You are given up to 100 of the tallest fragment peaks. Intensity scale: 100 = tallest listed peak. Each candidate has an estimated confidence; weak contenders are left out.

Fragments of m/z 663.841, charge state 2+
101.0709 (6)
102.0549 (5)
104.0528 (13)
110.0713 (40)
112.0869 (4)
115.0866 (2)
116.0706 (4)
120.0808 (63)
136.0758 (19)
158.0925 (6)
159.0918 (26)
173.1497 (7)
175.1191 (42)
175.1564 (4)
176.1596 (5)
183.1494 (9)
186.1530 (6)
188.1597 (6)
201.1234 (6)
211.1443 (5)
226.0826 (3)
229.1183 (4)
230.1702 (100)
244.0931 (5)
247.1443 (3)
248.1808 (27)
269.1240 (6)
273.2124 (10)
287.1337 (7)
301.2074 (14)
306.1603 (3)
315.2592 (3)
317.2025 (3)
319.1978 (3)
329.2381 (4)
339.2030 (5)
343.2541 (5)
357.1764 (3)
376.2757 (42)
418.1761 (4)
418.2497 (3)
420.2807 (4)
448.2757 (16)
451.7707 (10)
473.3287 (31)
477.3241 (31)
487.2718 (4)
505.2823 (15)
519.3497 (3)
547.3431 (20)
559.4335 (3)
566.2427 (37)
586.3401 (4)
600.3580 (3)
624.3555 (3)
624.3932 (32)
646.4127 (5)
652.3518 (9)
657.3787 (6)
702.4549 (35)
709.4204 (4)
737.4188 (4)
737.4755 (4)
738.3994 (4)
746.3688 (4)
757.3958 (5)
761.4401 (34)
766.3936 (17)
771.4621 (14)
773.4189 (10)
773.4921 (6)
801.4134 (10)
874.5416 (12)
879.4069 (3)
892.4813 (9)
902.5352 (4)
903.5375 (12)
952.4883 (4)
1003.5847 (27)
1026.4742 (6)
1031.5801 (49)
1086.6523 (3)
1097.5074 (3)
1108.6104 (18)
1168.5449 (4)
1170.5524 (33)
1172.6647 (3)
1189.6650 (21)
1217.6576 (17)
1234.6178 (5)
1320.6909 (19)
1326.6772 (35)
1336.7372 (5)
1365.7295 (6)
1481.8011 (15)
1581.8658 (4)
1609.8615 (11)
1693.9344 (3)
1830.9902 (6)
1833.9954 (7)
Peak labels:
175.1191 y1
566.2427 y4
879.4069 y7
1026.4742 y8
301.2074 b1
448.2757 b2
547.3431 b3
646.4127 b4
761.4401 b5
892.4813 b6
158.0925 y1-NH3
287.1337 y2-NH3
418.1761 y3-NH3
273.2124 a1
420.2807 a2
519.3497 a3
1326.6772 p
102.0549 immonium E
104.0528 immonium M
112.0869 immonium R-NH3
120.0808 immonium F
230.1702 tag ion
Putative peptide: (tmt)-AFVVDMMER
ID confidence: near certain, 99%
Modified residues: a TMT 6/10/11-plex tag on the N-terminus
Molecular formula: C55[13C]4H96N13[15N]O16S2
Matched intensity: 35%
Bonds covered: 7 of 8
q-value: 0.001
Source protein: von Willebrand factor (VWF, P04275)
Residues: 1298-1306
Protein's organism: Homo sapiens
Order not fixed by the main ion series: M7-E8

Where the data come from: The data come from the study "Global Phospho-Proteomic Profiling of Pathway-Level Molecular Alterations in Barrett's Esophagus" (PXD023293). Species sampled: Homo sapiens. The sample: material: esophageal biopsy; multiplexed: Barrett's esophagus, paired adjacent normal and non-Barrett's control biopsies. The proteins were cleaved with trypsin. Mass spectrometer used: Q Exactive HF-X. The software merged each recognised isotope cluster into one peak at charge 1.